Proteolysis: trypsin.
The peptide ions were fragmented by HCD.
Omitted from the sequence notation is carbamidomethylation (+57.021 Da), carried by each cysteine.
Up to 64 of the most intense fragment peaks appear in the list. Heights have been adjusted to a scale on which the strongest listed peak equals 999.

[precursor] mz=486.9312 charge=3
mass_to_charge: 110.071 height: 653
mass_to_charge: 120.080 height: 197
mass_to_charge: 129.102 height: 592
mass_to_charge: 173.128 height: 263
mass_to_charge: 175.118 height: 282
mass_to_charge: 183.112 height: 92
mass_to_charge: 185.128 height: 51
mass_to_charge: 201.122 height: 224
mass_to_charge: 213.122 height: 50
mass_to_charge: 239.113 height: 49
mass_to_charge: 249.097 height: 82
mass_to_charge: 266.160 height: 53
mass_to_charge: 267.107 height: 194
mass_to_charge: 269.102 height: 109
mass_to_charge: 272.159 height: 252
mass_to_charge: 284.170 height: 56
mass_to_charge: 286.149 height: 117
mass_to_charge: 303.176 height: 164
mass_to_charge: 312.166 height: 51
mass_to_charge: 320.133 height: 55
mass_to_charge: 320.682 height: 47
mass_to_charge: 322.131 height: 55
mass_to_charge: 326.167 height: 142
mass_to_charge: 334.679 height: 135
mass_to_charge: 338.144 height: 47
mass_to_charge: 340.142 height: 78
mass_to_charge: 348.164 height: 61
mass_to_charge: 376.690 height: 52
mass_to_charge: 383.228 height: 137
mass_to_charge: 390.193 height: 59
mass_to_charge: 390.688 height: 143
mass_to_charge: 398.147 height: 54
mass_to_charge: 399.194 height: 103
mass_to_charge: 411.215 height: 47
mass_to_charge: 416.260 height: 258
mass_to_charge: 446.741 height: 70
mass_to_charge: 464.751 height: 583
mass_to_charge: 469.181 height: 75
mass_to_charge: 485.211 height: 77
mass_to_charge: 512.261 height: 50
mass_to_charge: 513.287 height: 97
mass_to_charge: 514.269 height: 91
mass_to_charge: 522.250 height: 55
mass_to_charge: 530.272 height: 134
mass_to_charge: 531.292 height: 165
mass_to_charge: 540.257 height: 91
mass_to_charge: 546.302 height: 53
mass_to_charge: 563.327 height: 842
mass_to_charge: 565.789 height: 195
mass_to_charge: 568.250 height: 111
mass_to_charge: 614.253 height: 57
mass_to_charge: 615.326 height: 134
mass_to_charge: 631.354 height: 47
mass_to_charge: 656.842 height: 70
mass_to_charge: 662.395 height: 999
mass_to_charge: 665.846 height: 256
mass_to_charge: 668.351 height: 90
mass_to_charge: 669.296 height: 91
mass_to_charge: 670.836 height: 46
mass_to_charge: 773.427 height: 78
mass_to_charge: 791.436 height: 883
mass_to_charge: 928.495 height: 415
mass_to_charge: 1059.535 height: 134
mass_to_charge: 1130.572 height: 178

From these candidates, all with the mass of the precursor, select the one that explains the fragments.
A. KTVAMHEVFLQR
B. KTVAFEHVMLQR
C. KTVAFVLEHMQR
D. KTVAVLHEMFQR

KTVAMHEVFLQR (A). Ion types: b and y; matched: 17 for A, 9 for B, 9 for C and 8 for D.

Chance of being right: 0.99
Explained peaks:
mz,ion
110.071,immonium H
120.080,immonium F
173.128,int(TV-CO)
175.118,y1
183.112,int(TV-H2O)
201.122,int(TV)
213.122,b2-NH3
239.113,int(HE-CO)
249.097,int(HE-H2O)
267.107,int(HE)
272.159,int(TVA)
286.149,y2-NH3
303.176,y2
326.167,b6-NH3²⁺
334.679,b6²⁺
340.142,int(AMH)
383.228,b4-NH3
390.193,b7-H2O²⁺
390.688,b7-NH3²⁺
398.147,int(MHE)
416.260,y3
464.751,y7²⁺
469.181,int(AMHE)
513.287,b5-H2O
514.269,b5-NH3
530.272,y8²⁺
531.292,b5
546.302,y4-NH3
563.327,y4
565.789,y9²⁺
615.326,y10²⁺
656.842,y11-H2O²⁺
662.395,y5
665.846,y11²⁺
668.351,b6
773.427,y6-H2O
791.436,y6
928.495,y7
1059.535,y8
1130.572,y9